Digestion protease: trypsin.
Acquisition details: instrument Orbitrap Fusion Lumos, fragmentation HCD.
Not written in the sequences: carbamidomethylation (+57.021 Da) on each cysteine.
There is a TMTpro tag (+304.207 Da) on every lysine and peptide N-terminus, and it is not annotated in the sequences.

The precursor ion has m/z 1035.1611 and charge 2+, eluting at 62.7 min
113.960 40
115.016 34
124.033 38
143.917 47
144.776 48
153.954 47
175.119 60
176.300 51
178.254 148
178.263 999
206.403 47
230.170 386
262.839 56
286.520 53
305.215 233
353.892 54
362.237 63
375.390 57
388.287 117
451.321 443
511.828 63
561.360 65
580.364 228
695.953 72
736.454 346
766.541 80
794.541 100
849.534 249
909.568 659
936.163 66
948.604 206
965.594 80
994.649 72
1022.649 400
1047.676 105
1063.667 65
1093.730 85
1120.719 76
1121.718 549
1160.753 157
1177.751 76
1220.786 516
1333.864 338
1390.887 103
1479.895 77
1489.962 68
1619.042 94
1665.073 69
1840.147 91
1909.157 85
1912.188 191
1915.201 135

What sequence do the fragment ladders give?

The precursor, m/z 1035.1611 with charge state 2+, has neutral mass 2068.308 Da.

For the y series, read from the C-terminus and start from water plus a proton (19.018):
y1 451.321: +432.303 = K(+304.21)
y2 580.364: +129.043 = E
y? 736.454: +156.090 = a gap, perhaps R, or G + V
y? 849.534: +113.080 = L/I
y? 948.604: +99.070 = V
y? 1047.676: +99.072 = V
y? 1160.753: +113.077 = L/I
From the final y ion to the full peptide (MH+): 908.56 = a stretch that the mass alone does not identify

b-ion series, N-terminus onward, starting at 1.007 (a proton):
b1 362.237: +361.230 = G with the terminal +304.21
b2 794.541: +432.304 = K(+304.21)
b3 909.568: +115.027 = D
b4 1022.649: +113.081 = L/I
b5 1121.718: +99.069 = V
b6 1220.786: +99.068 = V
b7 1333.864: +113.078 = L/I
b8 1390.887: +57.023 = G
b9 1489.962: +99.075 = V
Final b -> MH+ less water: 561.34 = a gap, perhaps E + K(+304.21)

GKDIVVLGVEK, calculated mass 2068.308 Da, is the peptide that was matched. The ladders do not distinguish L from I.

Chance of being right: 0.99
Labelled peaks: intact tag (305.215), b1+ (362.237), y1+ (451.321), b5++ (561.360), y2+ (580.364), b8++ (695.953), y4+ (736.454), a2+ (766.541), b2+ (794.541), y5+ (849.534), b3+ (909.568), y6+ (948.604), a4+ (994.649), b4+ (1022.649), y7+ (1047.676), a5+ (1093.730), b5+ (1121.718), y8+ (1160.753), b6+ (1220.786), b7+ (1333.864), b8+ (1390.887), b9+ (1489.962)